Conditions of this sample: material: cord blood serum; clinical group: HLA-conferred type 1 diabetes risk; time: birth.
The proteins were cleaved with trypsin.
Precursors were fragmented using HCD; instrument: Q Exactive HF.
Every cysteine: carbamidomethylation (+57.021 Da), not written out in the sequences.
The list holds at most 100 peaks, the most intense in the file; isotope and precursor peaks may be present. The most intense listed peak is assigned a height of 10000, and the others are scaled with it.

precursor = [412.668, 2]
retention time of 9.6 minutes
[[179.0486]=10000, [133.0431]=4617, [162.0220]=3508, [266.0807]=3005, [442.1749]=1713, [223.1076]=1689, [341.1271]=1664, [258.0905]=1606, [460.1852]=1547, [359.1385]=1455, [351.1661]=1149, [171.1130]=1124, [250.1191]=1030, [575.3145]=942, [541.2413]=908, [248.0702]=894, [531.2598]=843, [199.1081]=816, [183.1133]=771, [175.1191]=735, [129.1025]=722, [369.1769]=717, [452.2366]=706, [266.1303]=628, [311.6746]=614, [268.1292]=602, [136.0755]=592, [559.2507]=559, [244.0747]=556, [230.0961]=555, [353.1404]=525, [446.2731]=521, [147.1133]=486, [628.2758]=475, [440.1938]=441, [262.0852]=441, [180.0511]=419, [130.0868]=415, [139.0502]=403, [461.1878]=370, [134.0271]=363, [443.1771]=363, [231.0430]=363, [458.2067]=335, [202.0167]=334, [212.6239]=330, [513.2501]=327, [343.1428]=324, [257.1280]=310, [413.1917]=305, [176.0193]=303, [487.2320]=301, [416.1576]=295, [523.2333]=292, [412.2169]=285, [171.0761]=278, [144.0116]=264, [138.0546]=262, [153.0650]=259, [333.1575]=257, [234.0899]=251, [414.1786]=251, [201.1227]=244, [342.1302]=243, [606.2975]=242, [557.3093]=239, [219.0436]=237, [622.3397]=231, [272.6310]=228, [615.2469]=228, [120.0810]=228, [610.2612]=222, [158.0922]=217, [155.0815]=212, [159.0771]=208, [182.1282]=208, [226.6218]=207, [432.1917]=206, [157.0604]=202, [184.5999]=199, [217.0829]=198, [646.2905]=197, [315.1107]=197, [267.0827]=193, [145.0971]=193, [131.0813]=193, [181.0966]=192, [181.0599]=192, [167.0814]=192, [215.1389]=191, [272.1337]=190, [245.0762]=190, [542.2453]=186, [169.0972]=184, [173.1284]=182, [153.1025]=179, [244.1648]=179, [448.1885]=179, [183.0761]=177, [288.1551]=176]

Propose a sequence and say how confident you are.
{"TPCTVSC": 0.95}

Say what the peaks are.
- immonium C(cam), 133.04
- a2, 171.11
- y1, 179.05
- y1+i, 180.05
- b2-H2O, 181.10
- b2, 199.11
- y2-H2O, 248.07
- y2, 266.08
- y2+i, 267.08
- int TVS, 288.16
- b3-H2O, 341.13
- b3-H2O+i, 342.13
- b3, 359.14
- a4, 432.19
- b4-H2O, 442.17
- b4-H2O+i, 443.18
- y4-H2O, 448.19
- int PCTV, 458.21
- b4, 460.19
- b4+i, 461.19
- a5, 531.26
- b5-H2O, 541.24
- b5-H2O+i, 542.25
- b5, 559.25
- b6-H2O, 628.28
- b6, 646.29

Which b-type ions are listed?
b2, b3, b4, b5 and b6.

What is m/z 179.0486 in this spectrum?
Assignment for m/z 179.0486: y1, i.e. the last residue (C), charge 1+.